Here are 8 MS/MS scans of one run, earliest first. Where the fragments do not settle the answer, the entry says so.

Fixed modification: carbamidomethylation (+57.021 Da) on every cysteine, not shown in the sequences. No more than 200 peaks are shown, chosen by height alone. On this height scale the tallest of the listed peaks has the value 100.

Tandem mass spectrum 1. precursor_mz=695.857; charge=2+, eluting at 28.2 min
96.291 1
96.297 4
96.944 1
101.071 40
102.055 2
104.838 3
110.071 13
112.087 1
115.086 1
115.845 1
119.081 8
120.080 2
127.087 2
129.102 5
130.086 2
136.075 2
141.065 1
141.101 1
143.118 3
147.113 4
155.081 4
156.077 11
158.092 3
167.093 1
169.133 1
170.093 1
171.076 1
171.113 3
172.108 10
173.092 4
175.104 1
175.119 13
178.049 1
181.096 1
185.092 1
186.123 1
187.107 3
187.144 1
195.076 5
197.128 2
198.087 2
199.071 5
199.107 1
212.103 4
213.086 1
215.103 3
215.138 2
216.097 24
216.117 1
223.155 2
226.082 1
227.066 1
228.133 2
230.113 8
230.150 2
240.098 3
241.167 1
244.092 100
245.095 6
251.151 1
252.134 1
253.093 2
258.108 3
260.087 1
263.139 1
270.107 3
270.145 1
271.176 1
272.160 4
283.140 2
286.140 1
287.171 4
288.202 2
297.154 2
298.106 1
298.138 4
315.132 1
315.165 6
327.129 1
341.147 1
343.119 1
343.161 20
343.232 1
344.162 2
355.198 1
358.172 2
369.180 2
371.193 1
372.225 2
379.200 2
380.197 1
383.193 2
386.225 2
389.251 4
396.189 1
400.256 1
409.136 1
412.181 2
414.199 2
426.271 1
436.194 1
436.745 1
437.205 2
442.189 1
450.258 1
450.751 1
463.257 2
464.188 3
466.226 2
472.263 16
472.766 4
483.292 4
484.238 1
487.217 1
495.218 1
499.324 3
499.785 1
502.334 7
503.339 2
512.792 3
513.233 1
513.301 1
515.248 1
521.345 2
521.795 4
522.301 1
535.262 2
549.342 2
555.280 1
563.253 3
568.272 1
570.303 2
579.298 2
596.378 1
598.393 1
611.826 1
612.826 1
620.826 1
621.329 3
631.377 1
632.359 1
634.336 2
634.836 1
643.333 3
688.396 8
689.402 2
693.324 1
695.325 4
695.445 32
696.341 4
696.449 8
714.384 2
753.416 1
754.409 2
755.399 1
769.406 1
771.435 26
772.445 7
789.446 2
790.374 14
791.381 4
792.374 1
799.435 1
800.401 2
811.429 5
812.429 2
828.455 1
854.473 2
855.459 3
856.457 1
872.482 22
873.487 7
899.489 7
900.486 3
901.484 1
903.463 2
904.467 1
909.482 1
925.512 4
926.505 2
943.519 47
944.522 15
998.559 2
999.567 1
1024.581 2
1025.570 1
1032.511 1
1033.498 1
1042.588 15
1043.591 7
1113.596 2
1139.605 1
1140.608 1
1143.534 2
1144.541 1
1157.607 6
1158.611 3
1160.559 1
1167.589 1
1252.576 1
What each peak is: none
Putative IDs: not identified

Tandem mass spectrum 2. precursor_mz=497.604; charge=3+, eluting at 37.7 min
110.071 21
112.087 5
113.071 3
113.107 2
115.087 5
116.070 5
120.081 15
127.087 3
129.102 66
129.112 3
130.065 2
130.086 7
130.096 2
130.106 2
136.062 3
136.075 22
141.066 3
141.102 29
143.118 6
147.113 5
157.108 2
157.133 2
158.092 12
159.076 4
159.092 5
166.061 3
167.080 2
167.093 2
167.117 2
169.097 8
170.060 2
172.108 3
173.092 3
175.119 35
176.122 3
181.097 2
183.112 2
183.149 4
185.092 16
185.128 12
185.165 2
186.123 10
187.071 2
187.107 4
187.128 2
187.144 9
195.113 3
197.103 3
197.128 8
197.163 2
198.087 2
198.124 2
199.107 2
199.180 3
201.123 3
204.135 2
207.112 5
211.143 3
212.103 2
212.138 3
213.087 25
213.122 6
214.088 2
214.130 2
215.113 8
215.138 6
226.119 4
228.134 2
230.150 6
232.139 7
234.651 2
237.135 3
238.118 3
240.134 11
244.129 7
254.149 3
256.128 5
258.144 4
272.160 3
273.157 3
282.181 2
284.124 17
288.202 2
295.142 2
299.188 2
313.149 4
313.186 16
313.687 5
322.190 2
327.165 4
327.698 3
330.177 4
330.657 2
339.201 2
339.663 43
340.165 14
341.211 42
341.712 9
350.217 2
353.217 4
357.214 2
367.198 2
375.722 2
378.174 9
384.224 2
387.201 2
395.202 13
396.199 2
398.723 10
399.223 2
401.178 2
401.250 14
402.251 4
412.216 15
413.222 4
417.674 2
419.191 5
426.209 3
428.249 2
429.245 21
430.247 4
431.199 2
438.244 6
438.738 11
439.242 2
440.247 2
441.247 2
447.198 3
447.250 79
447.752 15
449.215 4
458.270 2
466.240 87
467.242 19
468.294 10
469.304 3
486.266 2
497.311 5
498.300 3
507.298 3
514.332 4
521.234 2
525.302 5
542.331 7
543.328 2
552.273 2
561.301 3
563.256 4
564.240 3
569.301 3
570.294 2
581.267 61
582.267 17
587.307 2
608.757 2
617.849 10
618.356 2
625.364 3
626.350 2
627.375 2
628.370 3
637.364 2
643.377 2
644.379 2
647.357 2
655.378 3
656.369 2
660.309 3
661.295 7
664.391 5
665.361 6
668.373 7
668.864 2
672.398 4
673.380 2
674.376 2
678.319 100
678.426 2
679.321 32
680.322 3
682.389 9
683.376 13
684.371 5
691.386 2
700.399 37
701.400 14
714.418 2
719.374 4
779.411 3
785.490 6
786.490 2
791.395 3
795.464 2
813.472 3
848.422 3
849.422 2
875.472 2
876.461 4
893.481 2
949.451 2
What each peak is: none
Putative IDs: none found

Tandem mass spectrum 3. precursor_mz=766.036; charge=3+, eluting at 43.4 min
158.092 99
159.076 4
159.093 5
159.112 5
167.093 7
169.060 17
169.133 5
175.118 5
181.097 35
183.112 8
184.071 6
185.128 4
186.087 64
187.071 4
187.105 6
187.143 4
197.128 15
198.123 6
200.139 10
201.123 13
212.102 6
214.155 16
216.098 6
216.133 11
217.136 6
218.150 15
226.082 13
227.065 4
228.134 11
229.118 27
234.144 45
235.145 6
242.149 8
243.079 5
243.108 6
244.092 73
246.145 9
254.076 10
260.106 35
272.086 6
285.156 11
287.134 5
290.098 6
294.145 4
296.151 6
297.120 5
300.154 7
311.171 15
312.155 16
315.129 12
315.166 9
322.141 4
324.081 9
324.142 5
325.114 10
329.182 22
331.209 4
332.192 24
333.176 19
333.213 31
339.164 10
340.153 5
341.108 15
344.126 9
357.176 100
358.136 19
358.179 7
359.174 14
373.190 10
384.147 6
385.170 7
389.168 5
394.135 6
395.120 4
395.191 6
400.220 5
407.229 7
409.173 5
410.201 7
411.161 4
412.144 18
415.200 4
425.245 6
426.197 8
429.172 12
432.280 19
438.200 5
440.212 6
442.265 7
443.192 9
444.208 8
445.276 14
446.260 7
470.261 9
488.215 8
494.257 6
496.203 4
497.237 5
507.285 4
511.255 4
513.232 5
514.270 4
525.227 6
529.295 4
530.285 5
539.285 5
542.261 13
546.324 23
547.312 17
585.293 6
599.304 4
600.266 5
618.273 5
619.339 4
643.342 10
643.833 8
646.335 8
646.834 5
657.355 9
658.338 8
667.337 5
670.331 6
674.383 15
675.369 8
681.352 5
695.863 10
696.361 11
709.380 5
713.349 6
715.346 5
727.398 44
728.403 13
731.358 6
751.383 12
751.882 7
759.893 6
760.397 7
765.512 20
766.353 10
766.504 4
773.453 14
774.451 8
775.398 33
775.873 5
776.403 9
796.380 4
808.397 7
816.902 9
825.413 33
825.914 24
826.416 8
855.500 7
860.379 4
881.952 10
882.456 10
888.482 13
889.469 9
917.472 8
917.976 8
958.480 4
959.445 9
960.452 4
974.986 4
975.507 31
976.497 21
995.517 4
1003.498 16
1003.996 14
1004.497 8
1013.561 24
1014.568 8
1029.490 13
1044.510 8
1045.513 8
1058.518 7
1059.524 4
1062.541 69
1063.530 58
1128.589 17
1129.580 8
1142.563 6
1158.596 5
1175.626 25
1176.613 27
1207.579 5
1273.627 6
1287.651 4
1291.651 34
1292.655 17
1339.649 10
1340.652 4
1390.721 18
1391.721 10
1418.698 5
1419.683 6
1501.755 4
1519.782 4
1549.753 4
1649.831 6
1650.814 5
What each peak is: none
Putative IDs: unidentified
Part of the spectrum fits: IDQLSSDVQTLNAK (2+, m/z 766.40): y2 218.150, b2 229.118, y3 332.192, b3 357.176, y4 445.276, b4 470.261, y5 546.324, y6 674.383, y7 773.453, y8 888.482, y9 975.507, y10 1062.541, y11 1175.626

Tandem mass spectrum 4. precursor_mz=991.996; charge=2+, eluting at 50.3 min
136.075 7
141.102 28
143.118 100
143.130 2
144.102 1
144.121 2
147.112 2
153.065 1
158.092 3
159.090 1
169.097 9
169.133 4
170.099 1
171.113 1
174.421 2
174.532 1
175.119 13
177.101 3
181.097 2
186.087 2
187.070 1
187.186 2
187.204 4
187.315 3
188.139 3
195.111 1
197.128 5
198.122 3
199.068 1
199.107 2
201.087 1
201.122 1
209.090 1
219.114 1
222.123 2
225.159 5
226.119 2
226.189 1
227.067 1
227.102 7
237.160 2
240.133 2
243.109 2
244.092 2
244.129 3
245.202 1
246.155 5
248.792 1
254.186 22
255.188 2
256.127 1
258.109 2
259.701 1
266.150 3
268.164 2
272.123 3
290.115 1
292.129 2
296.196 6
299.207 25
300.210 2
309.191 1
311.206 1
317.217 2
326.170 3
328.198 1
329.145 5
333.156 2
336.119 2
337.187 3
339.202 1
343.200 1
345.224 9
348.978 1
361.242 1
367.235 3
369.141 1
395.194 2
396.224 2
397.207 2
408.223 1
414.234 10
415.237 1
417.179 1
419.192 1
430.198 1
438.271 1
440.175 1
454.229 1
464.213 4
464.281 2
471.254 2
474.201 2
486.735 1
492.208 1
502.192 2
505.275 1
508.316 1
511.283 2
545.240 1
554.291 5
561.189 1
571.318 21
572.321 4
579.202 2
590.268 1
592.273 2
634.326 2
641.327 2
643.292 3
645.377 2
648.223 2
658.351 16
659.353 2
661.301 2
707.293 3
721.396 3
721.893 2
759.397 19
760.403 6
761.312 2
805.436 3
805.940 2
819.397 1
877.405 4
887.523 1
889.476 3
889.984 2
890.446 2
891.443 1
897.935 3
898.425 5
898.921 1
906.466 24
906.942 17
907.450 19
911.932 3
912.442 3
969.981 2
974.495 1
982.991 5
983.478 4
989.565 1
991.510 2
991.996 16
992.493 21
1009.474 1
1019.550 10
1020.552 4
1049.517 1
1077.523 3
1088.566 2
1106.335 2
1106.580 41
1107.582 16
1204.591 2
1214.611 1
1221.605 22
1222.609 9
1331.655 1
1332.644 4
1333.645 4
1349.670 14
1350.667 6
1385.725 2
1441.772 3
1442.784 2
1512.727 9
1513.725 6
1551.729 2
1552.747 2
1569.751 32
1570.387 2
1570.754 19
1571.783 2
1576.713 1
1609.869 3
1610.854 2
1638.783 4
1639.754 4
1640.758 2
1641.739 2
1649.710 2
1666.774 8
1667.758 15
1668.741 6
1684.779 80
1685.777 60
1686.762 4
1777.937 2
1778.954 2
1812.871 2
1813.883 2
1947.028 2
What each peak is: none
Putative IDs: unassigned

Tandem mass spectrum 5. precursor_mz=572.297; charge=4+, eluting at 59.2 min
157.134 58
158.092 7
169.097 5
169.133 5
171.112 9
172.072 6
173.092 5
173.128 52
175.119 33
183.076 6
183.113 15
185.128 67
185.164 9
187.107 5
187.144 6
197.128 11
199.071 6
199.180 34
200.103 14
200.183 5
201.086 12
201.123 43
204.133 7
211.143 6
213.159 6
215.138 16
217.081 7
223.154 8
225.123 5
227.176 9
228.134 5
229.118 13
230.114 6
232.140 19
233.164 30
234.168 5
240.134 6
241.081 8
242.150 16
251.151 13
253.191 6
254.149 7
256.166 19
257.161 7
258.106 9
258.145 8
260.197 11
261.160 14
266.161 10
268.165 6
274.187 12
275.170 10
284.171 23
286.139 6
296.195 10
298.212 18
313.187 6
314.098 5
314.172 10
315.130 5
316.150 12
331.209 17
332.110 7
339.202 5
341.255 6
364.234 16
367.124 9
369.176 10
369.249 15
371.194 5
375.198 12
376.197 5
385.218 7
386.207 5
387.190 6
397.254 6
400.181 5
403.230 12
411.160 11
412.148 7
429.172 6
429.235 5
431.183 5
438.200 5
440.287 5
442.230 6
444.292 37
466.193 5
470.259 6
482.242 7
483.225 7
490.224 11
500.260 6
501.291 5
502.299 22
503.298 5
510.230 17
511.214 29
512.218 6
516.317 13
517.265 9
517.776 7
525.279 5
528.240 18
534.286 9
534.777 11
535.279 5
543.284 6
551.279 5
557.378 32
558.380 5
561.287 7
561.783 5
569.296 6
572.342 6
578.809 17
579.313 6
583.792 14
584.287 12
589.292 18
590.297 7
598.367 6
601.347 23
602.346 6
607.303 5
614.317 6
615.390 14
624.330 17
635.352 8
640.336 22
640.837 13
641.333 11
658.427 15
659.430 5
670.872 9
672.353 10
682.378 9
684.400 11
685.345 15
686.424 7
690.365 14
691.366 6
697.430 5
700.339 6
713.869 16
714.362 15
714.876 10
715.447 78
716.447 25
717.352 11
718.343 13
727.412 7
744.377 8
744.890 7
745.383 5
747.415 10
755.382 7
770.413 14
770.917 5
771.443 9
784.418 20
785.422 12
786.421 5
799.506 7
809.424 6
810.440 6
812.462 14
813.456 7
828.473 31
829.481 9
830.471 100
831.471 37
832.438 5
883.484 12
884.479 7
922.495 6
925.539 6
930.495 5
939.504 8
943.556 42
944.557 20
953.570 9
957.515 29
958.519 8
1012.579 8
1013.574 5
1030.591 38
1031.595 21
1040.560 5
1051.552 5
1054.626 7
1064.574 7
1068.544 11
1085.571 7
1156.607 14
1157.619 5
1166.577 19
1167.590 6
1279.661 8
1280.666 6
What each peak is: none
Putative IDs: unassigned

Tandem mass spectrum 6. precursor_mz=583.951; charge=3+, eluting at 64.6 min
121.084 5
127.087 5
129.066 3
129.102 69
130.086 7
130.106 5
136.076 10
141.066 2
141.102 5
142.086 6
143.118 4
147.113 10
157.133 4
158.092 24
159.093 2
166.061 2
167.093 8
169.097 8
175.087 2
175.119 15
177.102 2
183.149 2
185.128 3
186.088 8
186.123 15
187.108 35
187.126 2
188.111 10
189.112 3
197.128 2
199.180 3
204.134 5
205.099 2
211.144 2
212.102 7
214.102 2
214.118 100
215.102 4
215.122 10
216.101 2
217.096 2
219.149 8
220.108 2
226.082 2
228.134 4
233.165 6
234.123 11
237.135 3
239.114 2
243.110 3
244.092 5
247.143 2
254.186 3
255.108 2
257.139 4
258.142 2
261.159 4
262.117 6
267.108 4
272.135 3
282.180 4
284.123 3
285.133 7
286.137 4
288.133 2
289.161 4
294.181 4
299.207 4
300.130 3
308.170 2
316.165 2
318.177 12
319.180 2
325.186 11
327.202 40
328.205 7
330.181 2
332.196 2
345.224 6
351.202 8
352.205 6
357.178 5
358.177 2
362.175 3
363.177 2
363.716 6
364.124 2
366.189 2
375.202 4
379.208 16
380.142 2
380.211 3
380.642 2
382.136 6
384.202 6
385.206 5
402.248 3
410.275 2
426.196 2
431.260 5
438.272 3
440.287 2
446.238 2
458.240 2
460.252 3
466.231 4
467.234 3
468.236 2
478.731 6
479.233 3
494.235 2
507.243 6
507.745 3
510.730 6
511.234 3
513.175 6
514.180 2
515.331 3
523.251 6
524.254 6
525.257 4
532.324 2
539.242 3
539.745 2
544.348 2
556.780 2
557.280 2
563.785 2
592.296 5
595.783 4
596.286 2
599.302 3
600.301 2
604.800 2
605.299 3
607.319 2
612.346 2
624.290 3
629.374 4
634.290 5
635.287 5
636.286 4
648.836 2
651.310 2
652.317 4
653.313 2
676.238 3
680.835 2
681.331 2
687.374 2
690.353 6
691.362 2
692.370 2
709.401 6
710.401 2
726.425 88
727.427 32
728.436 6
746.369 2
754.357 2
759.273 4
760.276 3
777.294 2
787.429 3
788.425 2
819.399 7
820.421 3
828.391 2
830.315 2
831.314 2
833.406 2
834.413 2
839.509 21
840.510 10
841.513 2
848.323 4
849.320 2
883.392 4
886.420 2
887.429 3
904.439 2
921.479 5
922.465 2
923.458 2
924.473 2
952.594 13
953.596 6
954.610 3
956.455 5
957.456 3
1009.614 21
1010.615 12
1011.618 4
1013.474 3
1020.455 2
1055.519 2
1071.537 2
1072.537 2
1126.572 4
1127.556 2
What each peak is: none
Putative IDs: no reliable match

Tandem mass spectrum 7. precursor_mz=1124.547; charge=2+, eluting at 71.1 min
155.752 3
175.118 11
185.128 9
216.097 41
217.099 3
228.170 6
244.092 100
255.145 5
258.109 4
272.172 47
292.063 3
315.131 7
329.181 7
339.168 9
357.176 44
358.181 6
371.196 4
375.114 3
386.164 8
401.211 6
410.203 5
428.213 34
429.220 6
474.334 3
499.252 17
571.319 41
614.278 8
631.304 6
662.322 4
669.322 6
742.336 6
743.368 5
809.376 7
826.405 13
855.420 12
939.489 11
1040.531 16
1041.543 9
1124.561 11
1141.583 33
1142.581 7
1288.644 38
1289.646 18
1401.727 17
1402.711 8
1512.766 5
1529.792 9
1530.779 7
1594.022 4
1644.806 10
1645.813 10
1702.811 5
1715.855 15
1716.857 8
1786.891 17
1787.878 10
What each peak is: none
Putative IDs: unidentified

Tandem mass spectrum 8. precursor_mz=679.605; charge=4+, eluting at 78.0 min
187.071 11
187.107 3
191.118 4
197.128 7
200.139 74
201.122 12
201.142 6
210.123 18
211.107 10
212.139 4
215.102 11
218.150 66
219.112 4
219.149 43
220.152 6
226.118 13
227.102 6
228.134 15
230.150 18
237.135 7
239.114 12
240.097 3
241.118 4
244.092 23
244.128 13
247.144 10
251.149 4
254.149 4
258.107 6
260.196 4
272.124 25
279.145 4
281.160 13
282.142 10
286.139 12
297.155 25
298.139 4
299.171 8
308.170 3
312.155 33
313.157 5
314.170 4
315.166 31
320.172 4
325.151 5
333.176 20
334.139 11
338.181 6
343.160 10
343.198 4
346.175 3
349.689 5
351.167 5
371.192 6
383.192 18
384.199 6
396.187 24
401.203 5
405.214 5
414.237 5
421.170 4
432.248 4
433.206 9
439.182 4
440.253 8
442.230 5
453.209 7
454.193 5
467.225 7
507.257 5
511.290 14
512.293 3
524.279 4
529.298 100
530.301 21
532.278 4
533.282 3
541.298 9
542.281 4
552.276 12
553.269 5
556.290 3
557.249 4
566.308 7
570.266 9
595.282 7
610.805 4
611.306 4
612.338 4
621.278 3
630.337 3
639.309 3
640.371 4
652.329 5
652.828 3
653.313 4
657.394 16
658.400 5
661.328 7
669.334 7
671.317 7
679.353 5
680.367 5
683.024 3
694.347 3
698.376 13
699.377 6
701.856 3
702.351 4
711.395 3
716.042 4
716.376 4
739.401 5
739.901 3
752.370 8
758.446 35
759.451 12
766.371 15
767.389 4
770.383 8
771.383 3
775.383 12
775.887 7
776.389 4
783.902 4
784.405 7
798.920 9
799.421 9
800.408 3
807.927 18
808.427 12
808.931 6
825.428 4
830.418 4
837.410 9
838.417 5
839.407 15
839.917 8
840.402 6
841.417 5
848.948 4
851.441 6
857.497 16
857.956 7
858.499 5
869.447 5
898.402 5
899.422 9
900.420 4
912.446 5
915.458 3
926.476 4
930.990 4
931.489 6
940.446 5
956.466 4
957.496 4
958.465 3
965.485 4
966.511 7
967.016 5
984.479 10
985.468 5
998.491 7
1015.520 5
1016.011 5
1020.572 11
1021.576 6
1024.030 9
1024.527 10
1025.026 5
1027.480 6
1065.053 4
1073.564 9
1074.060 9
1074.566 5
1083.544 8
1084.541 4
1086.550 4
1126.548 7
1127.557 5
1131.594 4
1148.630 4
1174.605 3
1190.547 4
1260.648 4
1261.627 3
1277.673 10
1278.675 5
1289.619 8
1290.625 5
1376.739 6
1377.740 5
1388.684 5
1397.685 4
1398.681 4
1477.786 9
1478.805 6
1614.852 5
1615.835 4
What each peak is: none
Putative IDs: none found

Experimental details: Derived from Escherichia coli. Digestion protease: trypsin. The fragmentation method was HCD, and the measurements were made on Q Exactive.